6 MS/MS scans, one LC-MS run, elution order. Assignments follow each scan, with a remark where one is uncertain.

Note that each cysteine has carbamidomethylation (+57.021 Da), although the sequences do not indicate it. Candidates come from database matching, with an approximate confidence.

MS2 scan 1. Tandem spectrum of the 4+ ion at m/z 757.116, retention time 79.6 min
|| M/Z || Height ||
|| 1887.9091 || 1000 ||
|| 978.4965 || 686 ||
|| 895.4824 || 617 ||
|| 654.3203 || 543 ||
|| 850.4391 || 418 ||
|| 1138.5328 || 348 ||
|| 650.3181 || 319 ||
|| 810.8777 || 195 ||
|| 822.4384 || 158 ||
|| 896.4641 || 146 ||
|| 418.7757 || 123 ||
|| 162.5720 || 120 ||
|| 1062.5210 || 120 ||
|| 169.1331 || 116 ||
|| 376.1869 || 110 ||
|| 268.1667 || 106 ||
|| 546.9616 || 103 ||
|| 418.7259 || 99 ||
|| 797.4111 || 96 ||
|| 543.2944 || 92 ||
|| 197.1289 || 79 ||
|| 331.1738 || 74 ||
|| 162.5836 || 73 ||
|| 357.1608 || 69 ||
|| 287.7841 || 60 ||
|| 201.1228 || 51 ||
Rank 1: SSRPPEPVQCPVAPTLSHGAS(+79.97)LTSLNDK, probability 0.30; SSRPPEPVQCPVAPTLSHGASLTS(+79.97)LNDK, probability 0.25; SSRPPEPVQCPVAPTLSHGASLT(+79.97)SLNDK, probability 0.20; SSRPPEPVQCPVAPTLS(+79.97)HGASLTSLNDK, probability 0.10; none of these, probability 0.15
Peak labels, taking the likeliest candidate:
m/z 376.19: y3
m/z 810.88: y15++
m/z 1887.91: y18
m/z 331.17: b3
m/z 654.32: b6
m/z 850.44: b8
m/z 978.50: b9
m/z 1138.53: b10
m/z 797.41: y16-H3PO4++
m/z 895.48: y18-H3PO4++
m/z 169.13: int PV-CO
m/z 197.13: int PV
m/z 201.12: int LS
m/z 268.17: int PVA
m/z 357.16: int CPV

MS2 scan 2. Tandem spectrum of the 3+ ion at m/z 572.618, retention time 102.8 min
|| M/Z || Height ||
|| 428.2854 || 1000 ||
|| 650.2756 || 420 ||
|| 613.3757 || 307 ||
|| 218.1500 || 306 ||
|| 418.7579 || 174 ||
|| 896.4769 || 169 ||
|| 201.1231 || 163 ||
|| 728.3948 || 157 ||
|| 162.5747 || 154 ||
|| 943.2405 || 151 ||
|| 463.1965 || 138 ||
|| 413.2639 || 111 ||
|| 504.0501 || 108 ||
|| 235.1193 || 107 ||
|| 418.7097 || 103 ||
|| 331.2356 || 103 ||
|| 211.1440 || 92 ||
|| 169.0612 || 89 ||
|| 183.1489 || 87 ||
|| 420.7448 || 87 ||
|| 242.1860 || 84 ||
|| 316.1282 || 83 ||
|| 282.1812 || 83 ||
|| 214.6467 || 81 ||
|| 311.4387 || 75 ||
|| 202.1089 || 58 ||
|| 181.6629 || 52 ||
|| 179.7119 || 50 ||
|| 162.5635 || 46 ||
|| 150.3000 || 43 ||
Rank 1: EGFFLKS(+79.97)VDNAPLAK, probability 0.90
PTMs: phosphorylation on S7; Chemical formula: C76H119N18O25P
Peak labels:
m/z 218.15: y2
m/z 331.24: y3
m/z 428.29: y4
m/z 214.65: y4++
m/z 613.38: y6
m/z 728.39: y7
m/z 201.12: y2-NH3
m/z 896.48: y9-H3PO4
m/z 169.06: b2-H2O
m/z 316.13: b3-H2O
m/z 463.20: b4-H2O
m/z 183.15: int PL-CO
m/z 211.14: int PL
m/z 242.19: int LK
m/z 282.18: int APL

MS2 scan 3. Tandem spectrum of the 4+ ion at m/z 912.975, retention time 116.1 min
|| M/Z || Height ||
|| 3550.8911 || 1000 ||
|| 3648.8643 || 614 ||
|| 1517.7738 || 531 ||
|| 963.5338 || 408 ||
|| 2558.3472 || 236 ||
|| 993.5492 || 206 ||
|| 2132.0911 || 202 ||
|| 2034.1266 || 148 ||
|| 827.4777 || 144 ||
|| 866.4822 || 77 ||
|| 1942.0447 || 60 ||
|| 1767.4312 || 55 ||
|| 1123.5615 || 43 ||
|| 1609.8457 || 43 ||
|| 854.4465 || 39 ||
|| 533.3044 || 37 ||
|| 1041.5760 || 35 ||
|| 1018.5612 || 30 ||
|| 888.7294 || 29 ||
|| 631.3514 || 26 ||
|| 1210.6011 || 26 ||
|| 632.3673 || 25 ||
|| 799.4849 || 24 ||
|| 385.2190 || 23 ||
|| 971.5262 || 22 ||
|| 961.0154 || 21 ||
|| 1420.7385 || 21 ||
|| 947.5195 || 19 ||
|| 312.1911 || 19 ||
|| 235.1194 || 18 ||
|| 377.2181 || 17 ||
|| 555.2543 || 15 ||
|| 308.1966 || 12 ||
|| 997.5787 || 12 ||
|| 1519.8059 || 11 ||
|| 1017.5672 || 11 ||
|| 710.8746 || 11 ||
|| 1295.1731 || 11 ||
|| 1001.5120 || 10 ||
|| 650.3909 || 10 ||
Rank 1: RYPLTPVPS(+79.97)PPSTPHPTLIPPLSCPPHVGSLTR, probability 0.85; none of these, probability 0.15
PTMs: phosphorylation on S9; Chemical formula: C163H259N44O47PS
Peak labels:
m/z 533.30: y5
m/z 632.37: y6
m/z 385.22: y7++
m/z 866.48: y8
m/z 963.53: y9
m/z 1123.56: y10
m/z 1210.60: y11
m/z 1420.74: y13
m/z 710.87: y13++
m/z 1517.77: y14
m/z 1942.04: y18
m/z 971.53: y18++
m/z 2558.35: y24
m/z 631.35: b5
m/z 827.48: b7
m/z 2132.09: b19
m/z 993.55: b9-H3PO4
m/z 1609.85: b15-H3PO4
m/z 961.02: b18-H3PO4++
m/z 1001.51: b18-NH3++
m/z 2034.13: b19-H3PO4
m/z 1017.57: b19-H3PO4++
m/z 799.48: a7
m/z 3648.86: parent
m/z 235.12: int PH
m/z 308.20: int IPP
m/z 312.19: int PLT
m/z 555.25: int PPLSC

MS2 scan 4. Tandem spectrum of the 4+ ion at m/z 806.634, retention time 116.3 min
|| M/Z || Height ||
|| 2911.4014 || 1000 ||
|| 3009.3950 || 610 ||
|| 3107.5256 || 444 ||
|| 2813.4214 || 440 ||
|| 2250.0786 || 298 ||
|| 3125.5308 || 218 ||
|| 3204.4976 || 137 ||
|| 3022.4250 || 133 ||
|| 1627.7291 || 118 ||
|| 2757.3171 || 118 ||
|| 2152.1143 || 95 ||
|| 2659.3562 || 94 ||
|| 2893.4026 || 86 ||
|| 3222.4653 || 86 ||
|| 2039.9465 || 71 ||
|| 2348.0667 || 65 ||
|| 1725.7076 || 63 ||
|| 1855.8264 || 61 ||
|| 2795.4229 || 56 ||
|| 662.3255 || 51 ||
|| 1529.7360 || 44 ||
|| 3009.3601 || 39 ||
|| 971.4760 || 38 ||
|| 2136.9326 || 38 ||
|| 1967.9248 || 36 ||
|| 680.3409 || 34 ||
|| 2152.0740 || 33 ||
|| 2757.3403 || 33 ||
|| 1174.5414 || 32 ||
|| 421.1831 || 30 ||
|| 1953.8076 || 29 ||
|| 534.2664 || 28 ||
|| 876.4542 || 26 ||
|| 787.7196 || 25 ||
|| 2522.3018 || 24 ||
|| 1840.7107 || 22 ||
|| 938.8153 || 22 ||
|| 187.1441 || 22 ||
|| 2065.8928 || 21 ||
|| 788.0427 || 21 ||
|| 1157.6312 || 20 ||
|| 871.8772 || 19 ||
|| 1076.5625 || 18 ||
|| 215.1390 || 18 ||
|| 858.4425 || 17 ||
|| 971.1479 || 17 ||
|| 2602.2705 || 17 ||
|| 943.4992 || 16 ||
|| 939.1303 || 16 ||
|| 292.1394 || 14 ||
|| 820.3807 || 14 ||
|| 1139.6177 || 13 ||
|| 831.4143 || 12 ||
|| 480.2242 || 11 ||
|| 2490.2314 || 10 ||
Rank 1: LTPGHELQPLALIDARPCS(+79.97)RAS(+79.97)SLMSSR, probability 0.55; LTPGHELQPLALIDARPCSRAS(+79.97)S(+79.97)LMSSR, probability 0.15; LTPGHELQPLALIDARPCS(+79.97)RASS(+79.97)LMSSR, probability 0.15; none of these, probability 0.15
Peak labels, taking the likeliest candidate:
m/z 480.22: y4
m/z 680.34: y6
m/z 1725.71: y14
m/z 1840.71: y15
m/z 1953.81: y16
m/z 2348.07: y20
m/z 1174.54: y20++
m/z 3009.40: y26
m/z 215.14: b2
m/z 876.45: b8
m/z 1157.63: b11
m/z 662.33: y6-H2O
m/z 1627.73: y14-H3PO4
m/z 871.88: y15-H3PO4++
m/z 1855.83: y16-H3PO4
m/z 2039.95: y18-H3PO4
m/z 2250.08: y20-H3PO4
m/z 2757.34: y24-H3PO4
m/z 2911.40: y26-H3PO4
m/z 858.44: b8-H2O
m/z 1139.62: b11-H2O
m/z 187.14: a2
m/z 292.14: int PGH
m/z 421.18: int PGHE
m/z 534.27: int PGHEL

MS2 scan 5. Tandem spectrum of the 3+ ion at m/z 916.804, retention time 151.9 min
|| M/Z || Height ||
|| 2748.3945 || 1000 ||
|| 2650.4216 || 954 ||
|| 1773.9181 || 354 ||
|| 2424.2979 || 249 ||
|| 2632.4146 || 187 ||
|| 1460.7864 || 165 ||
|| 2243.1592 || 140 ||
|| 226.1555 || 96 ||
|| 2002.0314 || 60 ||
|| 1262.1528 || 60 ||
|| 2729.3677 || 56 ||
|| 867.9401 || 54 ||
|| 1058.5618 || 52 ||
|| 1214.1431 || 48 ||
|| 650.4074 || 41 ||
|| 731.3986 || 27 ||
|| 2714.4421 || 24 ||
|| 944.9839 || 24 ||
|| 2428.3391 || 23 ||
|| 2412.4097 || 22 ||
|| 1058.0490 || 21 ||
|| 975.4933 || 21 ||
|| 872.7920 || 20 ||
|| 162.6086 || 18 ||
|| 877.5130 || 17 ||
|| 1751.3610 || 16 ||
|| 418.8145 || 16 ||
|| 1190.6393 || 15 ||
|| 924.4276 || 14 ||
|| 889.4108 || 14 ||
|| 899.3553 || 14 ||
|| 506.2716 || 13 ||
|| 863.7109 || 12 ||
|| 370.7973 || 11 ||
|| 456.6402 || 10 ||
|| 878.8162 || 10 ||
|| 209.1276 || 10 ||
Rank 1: KPS(+79.97)LQLLDTPDGLRDLGTLELMSR, probability 0.90
PTMs: phosphorylation on S3; Chemical formula: C115H199N32O41PS
Peak labels:
m/z 506.27: y4
m/z 1460.79: y13
m/z 1773.92: y16
m/z 944.98: y17++
m/z 2002.03: y18
m/z 1058.05: y19++
m/z 1262.15: y22++
m/z 226.16: b2
m/z 975.49: b8
m/z 2243.16: b20
m/z 209.13: b2-NH3
m/z 877.51: b8-H3PO4
m/z 1190.64: b11-H3PO4
m/z 2748.39: parent

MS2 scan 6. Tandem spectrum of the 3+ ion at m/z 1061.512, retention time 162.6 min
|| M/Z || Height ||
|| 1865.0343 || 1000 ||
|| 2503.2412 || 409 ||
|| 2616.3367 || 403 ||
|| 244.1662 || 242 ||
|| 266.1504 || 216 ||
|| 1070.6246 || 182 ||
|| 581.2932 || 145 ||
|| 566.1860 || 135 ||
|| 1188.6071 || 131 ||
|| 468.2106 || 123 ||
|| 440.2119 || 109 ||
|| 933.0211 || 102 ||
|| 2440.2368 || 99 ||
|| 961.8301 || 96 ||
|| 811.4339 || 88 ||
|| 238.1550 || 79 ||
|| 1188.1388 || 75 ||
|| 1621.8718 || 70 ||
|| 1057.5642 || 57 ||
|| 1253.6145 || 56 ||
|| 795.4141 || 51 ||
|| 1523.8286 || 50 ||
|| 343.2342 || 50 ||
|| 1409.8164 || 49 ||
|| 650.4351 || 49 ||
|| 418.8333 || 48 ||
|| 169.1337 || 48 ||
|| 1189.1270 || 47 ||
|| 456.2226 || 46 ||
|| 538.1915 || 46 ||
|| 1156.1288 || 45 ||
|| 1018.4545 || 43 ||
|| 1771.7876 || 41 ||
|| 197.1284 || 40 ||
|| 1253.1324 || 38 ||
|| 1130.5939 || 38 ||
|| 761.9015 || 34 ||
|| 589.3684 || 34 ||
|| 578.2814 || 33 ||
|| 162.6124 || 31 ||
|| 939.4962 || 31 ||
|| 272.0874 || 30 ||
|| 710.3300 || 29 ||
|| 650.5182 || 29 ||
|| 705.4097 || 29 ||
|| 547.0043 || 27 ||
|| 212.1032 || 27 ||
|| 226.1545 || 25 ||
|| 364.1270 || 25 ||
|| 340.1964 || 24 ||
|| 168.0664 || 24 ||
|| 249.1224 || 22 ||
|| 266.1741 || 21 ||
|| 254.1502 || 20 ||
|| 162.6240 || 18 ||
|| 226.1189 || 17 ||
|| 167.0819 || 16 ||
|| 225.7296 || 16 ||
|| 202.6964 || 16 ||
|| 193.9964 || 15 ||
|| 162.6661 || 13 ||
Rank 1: SDS(+79.97)PVIEDFTM(+15.99)PPFNPNKPVGLDFVVPK, probability 0.60; S(+79.97)DSPVIEDFTM(+15.99)PPFNPNKPVGLDFVVPK, probability 0.30
Peak labels, taking the likeliest candidate:
m/z 244.17: y2
m/z 343.23: y3
m/z 589.37: y5
m/z 1070.62: y10
m/z 1409.82: y13
m/z 705.41: y13++
m/z 1865.03: y17
m/z 933.02: y17++
m/z 1130.59: y20++
m/z 566.19: b5
m/z 226.15: y2-H2O
m/z 272.09: b3-H3PO4
m/z 468.21: b5-H3PO4
m/z 581.29: b6-H3PO4
m/z 710.33: b7-H3PO4
m/z 538.19: a5
m/z 169.13: int PV-CO
m/z 197.13: int PV
m/z 212.10: int NP
m/z 249.12: int FT
m/z 254.15: int PVG
m/z 340.20: int PNK
m/z 364.13: int S(+79.97)PV
m/z 456.22: int PPFN

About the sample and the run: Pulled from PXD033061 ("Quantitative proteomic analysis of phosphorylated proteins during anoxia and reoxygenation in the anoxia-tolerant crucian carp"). The sample material stems from Carassius carassius. The study asks how protein phosphorylation in the brain and liver of the anoxia-tolerant crucian carp changes during anoxia and reoxygenation. Fish were kept 5 days in normoxia, 5 days in anoxia, or 5 days in anoxia followed by 1 day of reoxygenation, and phosphopeptides were quantified label-free. This deposit holds only brain runs. Sample details: material: brain; extract: phosphopeptides (TiO2 enrichment). Digestion of the proteins employed trypsin. Spectrometer: Q Exactive.